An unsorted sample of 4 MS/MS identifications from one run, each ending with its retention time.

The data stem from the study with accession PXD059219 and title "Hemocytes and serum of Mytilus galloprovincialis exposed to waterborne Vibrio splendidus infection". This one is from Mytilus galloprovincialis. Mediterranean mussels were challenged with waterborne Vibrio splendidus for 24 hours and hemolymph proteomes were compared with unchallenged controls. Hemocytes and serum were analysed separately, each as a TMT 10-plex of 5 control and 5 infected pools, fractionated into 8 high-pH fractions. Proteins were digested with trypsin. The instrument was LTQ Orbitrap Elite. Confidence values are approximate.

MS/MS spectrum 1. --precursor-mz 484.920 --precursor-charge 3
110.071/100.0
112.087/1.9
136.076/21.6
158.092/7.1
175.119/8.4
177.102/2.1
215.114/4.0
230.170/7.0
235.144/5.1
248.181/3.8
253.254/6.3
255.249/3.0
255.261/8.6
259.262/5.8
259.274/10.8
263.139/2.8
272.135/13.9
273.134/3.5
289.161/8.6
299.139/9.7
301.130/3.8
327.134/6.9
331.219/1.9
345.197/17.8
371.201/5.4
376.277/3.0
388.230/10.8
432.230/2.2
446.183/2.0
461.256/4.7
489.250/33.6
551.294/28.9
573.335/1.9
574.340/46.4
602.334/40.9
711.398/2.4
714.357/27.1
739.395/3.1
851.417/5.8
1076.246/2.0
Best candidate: [TMT6plex]-N[Deamidated]SGIHYYVGGR, probability 0.99
Peak assignments:
110.071: imm. H
112.087: imm. R-NH3
136.076: imm. Y
158.092: y1-NH3+
175.119: y1+
215.114: y2-NH3+
230.170: intact tag
235.144: int. YV-CO
263.139: int. YV
272.135: y3-NH3+
273.134: int. HY-CO
289.161: y3+
299.139: int. YY-CO
301.130: int. HY
327.134: int. YY
345.197: b1+
371.201: y4-NH3+
388.230: y4+
432.230: b2+
461.256: a3+
489.250: b3+
551.294: y5+
574.340: a4+
602.334: b4+
711.398: a5+
714.357: y6+
739.395: b5+
851.417: y7+
RT: 72.2 min

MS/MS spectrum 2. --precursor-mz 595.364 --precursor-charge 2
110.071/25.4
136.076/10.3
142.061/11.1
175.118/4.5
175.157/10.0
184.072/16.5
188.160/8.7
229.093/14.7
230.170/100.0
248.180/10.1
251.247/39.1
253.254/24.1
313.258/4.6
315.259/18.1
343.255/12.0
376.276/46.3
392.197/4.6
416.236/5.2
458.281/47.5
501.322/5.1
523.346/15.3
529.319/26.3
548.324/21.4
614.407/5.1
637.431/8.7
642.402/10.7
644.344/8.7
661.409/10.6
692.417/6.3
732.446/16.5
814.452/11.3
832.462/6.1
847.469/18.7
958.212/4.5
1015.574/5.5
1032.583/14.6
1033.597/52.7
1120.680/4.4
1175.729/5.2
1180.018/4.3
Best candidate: [TMT6plex]-IDALGDK[TMT6plex], probability 0.98
Peak assignments:
230.170: intact tag
315.259: a1+
343.255: b1+
376.276: y1+
458.281: b2+
501.322: a3+
529.319: b3+
548.324: y3+
614.407: a4+
642.402: b4+
661.409: y4+
732.446: y5+
814.452: b6+
847.469: y6+
RT: 94.2 min

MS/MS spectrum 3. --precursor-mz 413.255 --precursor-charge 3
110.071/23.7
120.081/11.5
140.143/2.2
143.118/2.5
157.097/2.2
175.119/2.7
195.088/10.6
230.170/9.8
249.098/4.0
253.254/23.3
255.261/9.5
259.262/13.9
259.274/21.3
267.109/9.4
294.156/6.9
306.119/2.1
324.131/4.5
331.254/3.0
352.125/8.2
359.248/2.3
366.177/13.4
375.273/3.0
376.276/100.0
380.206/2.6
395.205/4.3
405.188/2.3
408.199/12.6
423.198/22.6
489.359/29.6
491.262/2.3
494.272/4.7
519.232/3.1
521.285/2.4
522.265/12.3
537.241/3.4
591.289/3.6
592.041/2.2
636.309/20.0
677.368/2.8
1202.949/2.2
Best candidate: VEHGVNLIK[TMT6plex], probability 0.99
Peak assignments:
110.071: imm. H
157.097: int. GV
195.088: int. HG
230.170: intact tag
249.098: int. EH-H2O
267.109: int. EH
294.156: int. HGV
306.119: int. EHG-H2O
324.131: int. EHG
359.248: y1-NH3+
366.177: b3+
376.276: y1+
395.205: a4+
405.188: b4-H2O+
408.199: int. HGVN
423.198: b4+
489.359: y2+
494.272: a5+
522.265: b5+
636.309: b6+
RT: 60.3 min

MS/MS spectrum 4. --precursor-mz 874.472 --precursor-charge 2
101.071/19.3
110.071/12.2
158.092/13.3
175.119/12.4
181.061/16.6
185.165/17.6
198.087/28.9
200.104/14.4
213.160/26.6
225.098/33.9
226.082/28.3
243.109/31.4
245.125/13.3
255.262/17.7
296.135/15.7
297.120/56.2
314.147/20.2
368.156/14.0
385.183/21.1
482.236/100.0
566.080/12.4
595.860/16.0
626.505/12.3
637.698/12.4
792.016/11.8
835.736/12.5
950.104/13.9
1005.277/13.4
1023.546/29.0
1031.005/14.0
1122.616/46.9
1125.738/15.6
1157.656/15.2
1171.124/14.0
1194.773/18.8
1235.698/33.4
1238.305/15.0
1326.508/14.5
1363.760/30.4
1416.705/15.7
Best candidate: QNAAQIVIVLTDGYSR, probability 0.99
Peak assignments:
101.071: a1+
158.092: y1-NH3+
175.119: y1+
185.165: int. IV-CO
200.104: int. AQ
213.160: int. IV
225.098: b2-H2O+
226.082: b2-NH3+
243.109: b2+
245.125: y2-NH3+
296.135: b3-H2O+
297.120: b3-NH3+
314.147: b3+
368.156: b4-NH3+
385.183: b4+
482.236: y4+
1023.546: y9+
1122.616: y10+
1235.698: y11+
1363.760: y12+
RT: 146.5 min